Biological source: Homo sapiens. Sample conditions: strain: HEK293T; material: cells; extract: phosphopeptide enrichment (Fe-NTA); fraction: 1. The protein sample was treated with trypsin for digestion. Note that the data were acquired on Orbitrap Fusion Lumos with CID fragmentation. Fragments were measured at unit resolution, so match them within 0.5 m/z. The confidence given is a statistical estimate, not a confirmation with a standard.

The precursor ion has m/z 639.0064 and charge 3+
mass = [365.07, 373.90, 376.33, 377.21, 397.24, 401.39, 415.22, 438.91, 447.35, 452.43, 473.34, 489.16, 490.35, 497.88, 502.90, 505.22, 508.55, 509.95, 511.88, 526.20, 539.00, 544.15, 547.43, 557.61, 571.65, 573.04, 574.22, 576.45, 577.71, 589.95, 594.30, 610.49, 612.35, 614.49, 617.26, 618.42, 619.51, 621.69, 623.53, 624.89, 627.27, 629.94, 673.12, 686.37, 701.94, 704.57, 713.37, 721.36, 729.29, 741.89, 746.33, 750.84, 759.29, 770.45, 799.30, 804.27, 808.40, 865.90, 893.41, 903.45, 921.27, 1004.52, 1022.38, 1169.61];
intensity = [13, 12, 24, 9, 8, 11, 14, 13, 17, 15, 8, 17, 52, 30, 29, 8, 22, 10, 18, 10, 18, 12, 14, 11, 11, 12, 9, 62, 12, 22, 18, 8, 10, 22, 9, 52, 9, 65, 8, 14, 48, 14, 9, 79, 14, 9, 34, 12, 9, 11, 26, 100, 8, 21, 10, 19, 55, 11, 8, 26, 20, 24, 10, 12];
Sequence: [TMT6plex]-VGS[Phospho]PATVTFQQNK[TMT6plex]
How sure: fairly confident
Modifications: a TMT 6/10/11-plex tag on the N-terminus, phosphorylation on S3 and a TMT 6/10/11-plex tag on K13
Chemical formula: C76[13C]8H138N19[15N]2O27P
Protein: Nucleosome-remodeling factor subunit BPTF (BPTF, Q12830)
Residues: 2096-2108
Species: Homo sapiens
Precursor neutral mass: 1913.997 Da
What each peak is: 373.90 = y4²⁺ | 376.33 = y1 | 447.35 = y5²⁺ | 452.43 = b7-H2O²⁺ | 473.34 = y2-NH3 | 490.35 = y2 | 497.88 = y6²⁺ | 502.90 = b8-H2O²⁺ | 511.88 = b8²⁺ | 547.43 = y7²⁺ | 576.45 = b9-H2O²⁺ | 618.42 = y3 | 619.51 = y3+i | 704.57 = b11-H2O²⁺ | 713.37 = b11²⁺ | 721.36 = b5 | 746.33 = y4 | 770.45 = b12²⁺ | 903.45 = b7-H2O | 1004.52 = b8-H2O | 1169.61 = b9